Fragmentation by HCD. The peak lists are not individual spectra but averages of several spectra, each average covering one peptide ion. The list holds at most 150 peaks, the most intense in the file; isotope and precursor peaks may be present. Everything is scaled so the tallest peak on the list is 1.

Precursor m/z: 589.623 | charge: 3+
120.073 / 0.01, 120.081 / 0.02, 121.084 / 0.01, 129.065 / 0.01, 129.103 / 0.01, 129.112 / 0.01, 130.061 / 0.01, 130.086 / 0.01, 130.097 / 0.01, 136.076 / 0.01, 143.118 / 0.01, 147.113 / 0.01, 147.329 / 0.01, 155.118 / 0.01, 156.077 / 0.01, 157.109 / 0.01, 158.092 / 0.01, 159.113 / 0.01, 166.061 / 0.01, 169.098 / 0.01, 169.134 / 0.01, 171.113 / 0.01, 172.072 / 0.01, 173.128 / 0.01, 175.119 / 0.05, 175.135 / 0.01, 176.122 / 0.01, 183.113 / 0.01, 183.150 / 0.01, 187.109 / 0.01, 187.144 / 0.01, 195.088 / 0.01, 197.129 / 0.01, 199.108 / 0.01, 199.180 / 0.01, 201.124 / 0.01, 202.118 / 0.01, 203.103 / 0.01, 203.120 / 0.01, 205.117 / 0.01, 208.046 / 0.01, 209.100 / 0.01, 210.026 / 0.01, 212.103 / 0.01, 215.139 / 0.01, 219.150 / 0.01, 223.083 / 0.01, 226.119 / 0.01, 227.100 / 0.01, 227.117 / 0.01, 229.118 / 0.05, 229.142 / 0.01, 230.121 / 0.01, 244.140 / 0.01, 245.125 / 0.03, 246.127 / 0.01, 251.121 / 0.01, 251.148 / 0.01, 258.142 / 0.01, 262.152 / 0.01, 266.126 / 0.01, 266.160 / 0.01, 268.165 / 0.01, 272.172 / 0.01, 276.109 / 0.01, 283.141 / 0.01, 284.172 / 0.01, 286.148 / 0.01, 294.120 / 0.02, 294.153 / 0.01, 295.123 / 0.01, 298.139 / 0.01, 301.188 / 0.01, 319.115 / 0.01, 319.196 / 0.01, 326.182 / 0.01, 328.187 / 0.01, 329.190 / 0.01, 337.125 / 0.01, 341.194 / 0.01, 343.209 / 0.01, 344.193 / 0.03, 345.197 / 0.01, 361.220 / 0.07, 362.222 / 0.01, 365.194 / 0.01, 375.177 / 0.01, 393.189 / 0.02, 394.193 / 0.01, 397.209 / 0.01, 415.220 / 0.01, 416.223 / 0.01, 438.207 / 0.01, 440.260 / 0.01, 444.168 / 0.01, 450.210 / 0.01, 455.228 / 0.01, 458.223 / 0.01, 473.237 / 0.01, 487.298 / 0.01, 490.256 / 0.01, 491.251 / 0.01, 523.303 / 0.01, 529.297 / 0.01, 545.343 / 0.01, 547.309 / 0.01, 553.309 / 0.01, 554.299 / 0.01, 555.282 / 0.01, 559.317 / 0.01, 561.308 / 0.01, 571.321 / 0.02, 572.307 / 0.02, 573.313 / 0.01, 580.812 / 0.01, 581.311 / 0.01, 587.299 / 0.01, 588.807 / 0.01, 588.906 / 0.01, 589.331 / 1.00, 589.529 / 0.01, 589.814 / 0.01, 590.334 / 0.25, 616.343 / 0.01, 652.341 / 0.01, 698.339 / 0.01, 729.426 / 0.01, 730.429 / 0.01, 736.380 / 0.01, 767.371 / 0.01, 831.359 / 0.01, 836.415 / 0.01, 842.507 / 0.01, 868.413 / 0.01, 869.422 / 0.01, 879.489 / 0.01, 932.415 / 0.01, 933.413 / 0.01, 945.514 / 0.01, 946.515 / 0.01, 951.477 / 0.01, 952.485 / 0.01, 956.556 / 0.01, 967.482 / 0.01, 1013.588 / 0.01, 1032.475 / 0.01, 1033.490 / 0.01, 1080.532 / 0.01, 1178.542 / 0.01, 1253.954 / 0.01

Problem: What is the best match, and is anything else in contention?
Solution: {"(+27.99)-QHVPVFVTDEM(+15.99)VGHK": "secure"}

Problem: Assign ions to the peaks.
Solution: 120.081 = imm. F, 121.084 = imm. F iso1, 129.065 = a(1), 129.103 = y(1)-H2O, 130.086 = y(1)-NH3, 147.113 = y(1), 262.152 = y(5)-CH4SO²⁺, 266.126 = a(2), 266.160 = y(2)-H2O, 276.109 = b(2)-H2O, 284.172 = y(2), 294.120 = b(2), 294.153 = y(5)²⁺, 295.123 = b(2) iso1, 341.194 = y(3), 344.193 = int PVF, 345.197 = int PVF iso1, 365.194 = a(3), 375.177 = b(3)-H2O, 393.189 = b(3), 394.193 = b(3) iso1, 440.260 = y(4), 523.303 = y(5)-CH4SO, 587.299 = y(5), 652.341 = y(6)-CH4SO, 736.380 = b(6), 767.371 = y(7)-CH4SO, 868.413 = y(8)-CH4SO, 869.422 = y(8)-CH4SO iso1, 932.415 = y(8), 933.413 = y(8) iso1, 967.482 = y(9)-CH4SO

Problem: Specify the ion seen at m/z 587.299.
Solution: Assignment for m/z 587.299: y(5), i.e. the last 5 residues (MVGHK), charge 1+.